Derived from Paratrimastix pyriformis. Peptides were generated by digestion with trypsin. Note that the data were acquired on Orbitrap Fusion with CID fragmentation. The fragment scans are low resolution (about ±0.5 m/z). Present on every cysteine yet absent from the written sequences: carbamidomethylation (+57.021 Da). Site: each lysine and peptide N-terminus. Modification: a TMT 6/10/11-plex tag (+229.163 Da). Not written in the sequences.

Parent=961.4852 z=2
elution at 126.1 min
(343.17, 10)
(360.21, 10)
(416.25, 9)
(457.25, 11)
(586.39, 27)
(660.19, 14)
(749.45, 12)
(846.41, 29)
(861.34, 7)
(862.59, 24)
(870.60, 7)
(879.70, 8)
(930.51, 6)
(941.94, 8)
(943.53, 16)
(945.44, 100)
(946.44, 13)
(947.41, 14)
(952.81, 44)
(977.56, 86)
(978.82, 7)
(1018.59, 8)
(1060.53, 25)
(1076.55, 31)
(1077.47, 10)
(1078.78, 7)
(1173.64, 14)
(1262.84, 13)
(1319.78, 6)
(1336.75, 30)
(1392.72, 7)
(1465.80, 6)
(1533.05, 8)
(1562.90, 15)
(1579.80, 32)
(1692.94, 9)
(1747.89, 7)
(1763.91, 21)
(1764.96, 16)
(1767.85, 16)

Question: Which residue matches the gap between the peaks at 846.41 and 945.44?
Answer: Here the gap is 99.03, a match for valine (V) with its residue mass of 99.07.

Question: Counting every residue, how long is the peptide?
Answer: 14 amino acid residues.

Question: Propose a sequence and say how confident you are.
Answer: LNEYLDVWGNEQGR [99%]

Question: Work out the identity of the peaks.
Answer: [(360.21, "y3"), (660.19, "y6"), (846.41, "y7"), (945.44, "y8"), (1060.53, "y9"), (1173.64, "y10"), (1336.75, "y11"), (1465.80, "y12"), (1579.80, "y13"), (457.25, "b2"), (586.39, "b3"), (749.45, "b4"), (862.59, "b5"), (977.56, "b6"), (1076.55, "b7"), (1262.84, "b8"), (1319.78, "b9"), (1562.90, "b11"), (1747.89, "b13"), (343.17, "b1 or y3-NH3"), (952.81, "p-H2O 2+"), (946.44, "y8 iso1"), (1077.47, "b7 iso1")]